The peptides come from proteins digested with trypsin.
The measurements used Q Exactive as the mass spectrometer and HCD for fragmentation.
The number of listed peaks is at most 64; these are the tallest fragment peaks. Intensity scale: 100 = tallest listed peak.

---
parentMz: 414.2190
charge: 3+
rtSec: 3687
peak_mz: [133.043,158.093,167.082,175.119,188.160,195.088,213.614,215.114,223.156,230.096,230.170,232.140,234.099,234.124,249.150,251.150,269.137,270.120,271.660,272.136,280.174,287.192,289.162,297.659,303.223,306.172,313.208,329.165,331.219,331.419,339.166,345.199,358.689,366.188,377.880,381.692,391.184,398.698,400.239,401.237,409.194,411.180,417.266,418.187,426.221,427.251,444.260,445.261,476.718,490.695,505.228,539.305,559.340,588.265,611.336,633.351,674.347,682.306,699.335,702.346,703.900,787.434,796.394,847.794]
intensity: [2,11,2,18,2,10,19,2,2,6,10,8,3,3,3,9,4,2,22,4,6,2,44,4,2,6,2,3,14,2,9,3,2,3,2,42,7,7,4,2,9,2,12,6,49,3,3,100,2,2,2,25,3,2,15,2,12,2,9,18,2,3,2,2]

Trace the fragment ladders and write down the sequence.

Taking the precursor at m/z 414.2190 with its charge of 3+, we get a neutral mass of 1239.635 Da.

Stepping through the y ions from the C-terminus, beginning from water plus a proton (19.018):
y1 175.119: +156.101 = R
y2 232.140: +57.021 = G
y3 289.162: +57.022 = G
y4 426.221: +137.059 = H
y5 539.305: +113.084 = L/I
y6 699.335: +160.030 = C(+57.02)
y7 796.394: +97.059 = P
The whole peptide (MH+) lies 444.25 above the last y ion, matching a gap consistent with N + T, or Q + S, after taking off the terminal +229.16

b series, reading in from the N-terminus, initial value a proton (1.007):
b1 331.219: +330.212 = T with the terminal +229.16
b2 445.261: +114.042 = N
b4 702.346: +257.085 = a gap consistent with C(+57.02) + P, or E + Q

The matched sequence, [TMT6plex]-TNPC[Carbamidomethyl]LHGGR, has a theoretical mass of 1239.635 Da. The ladders do not distinguish L from I.

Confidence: confident, 99%
Peak identities: Imm-C(cam) 133.043, y1-NH3 158.093, y1 175.119, internal HG 195.088, y4++ 213.614, y2-NH3 215.114, internal LH-CO 223.156, intact tag 230.170, y2 232.140, internal LH 251.150, y3-NH3 272.136, y3 289.162, a1 303.223, b1 331.219, y7++ 398.698, y4-NH3 409.194, internal C[Carbamidomethyl]LH 411.180, a2 417.266, y4 426.221, b2-H2O 427.251, b2 445.261, y5 539.305, a4 674.347, y6-NH3 682.306, y6 699.335, b4 702.346, y7 796.394